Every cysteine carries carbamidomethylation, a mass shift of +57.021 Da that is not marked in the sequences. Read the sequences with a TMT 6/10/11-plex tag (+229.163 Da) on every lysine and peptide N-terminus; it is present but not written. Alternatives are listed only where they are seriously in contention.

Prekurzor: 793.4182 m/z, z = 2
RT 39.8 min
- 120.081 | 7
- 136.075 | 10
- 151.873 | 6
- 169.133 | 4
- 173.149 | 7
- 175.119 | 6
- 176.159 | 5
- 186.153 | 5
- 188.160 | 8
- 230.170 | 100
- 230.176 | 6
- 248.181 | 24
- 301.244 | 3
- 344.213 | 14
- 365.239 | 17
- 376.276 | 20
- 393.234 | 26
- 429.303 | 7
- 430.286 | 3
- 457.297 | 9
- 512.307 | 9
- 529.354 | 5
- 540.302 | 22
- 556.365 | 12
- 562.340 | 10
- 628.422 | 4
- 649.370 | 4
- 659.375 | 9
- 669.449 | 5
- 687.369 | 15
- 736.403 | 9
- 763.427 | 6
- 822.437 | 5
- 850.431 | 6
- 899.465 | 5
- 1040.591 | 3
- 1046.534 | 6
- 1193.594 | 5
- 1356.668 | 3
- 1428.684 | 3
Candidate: YFFYSSGEK
ID confidence: 0.99
Modifications: only the fixed ones; Monoisotopic mass: 1584.8230 Da; Cleavages seen: 7 of 8; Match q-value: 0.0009; Neutral mass: 1584.822 Da; Residues whose order the peaks leave open: G7-E8
Explained peaks: 230.170 cleaved tag, 393.234 b1, 540.302 b2, 376.276 y1, 365.239 a1, 687.369 b3, 562.340 y3, 136.075 immonium Y, 736.403 y5, 659.375 a3, 512.307 a2, 120.081 immonium F, 850.431 b4, 1046.534 y7, 1193.594 y8, 899.465 y6, 822.437 a4, 649.370 y4

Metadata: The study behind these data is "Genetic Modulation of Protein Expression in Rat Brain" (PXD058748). Sample from Rattus norvegicus. Recorded for this sample: material: whole brain. Protease: trypsin. Fragmentation was carried out by HCD, with Orbitrap Fusion as the instrument.